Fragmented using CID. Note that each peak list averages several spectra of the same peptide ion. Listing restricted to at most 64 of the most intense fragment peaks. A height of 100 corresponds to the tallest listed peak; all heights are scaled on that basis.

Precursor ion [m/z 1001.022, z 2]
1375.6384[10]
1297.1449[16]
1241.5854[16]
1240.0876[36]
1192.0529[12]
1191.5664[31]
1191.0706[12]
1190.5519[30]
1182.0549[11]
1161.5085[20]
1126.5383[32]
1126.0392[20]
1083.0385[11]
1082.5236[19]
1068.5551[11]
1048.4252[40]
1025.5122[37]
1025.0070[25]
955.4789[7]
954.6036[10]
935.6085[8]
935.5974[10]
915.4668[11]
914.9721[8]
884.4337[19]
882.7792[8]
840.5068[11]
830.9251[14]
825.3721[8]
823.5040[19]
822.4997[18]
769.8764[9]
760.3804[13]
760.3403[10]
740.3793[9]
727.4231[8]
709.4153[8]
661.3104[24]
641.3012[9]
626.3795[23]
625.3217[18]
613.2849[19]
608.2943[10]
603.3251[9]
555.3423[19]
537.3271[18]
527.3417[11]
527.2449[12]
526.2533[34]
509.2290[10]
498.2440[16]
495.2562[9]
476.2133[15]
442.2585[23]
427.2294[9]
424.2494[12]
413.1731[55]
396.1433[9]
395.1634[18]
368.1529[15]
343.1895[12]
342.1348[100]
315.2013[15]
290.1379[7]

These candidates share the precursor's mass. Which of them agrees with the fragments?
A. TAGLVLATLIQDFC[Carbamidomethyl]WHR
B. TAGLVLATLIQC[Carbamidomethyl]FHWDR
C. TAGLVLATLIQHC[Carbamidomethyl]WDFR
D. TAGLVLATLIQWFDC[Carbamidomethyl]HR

(B)

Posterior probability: 99%
Annotated peaks: y2 (290.1379), a4 (315.2013), b4 (343.1895), b5-H2O (424.2494), b5 (442.2585), y3 (476.2133), a6 (527.3417), b6-H2O (537.3271), b6 (555.3423), b7 (626.3795), b8-H2O (709.4153), b8 (727.4231), y5 (760.3403), b9-H2O (822.4997), b9 (840.5068), y15(2+) (914.9721), y15(2+) iso1 (915.4668), y7 (1048.4252), y8 (1161.5085), y10 (1375.6384)